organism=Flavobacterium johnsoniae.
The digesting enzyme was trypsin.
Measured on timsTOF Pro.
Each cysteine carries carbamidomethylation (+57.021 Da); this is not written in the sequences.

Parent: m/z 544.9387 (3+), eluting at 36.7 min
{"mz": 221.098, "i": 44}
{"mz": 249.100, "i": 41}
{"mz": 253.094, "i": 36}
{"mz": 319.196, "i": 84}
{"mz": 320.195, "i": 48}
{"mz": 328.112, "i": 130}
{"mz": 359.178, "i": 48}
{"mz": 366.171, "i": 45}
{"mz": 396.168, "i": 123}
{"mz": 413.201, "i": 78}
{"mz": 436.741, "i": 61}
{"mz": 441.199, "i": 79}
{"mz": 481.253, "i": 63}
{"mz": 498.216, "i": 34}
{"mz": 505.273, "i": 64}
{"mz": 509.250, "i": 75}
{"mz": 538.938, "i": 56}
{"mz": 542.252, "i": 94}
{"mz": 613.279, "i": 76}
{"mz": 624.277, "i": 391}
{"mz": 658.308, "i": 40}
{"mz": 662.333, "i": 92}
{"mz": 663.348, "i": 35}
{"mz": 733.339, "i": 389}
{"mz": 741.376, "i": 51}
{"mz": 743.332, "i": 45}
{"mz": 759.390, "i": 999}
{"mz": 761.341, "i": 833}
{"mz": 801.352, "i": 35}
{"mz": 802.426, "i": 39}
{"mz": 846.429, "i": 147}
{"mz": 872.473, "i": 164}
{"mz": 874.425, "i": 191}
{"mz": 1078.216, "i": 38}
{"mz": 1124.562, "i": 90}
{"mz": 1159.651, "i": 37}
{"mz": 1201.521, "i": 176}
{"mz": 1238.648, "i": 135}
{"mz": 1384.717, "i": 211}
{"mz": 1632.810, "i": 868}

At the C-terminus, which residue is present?
Lysine, i.e. K.

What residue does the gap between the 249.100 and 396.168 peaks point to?
Gap 147.068: phenylalanine (F), residue mass 147.068.

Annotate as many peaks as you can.
y3 at 319.196, y6 at 662.333, y7 at 759.390, y8 at 872.473, y8^2 at 436.741, y9^2 at 505.273, y10 at 1124.562, y12 at 1384.717, b2 at 249.100, b3 at 396.168, b4 at 509.250, b5 at 624.277, b6 at 761.341, b7 at 874.425, b10 at 1201.521, y7-H2O at 741.376, b6-H2O at 743.332, a6 at 733.339, a7 at 846.429, p-H2O^3 at 538.938, p at 1632.810, int. DH at 253.094, int. PDD at 328.112, int. LPDD at 441.199

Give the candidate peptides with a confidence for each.
[Gln->pyro-Glu]-QHFIDHLPDDITAK (99%)

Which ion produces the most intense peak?
At m/z 759.390 the ion is y7, which denotes the last 7 residues (PDDITAK), charge 1+.

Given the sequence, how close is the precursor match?
Calc. m/z 544.9387, error -0.1 ppm.

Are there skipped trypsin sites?
Zero missed sites.

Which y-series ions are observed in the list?
y3, y6, y7, y8, y9, y10 and y12.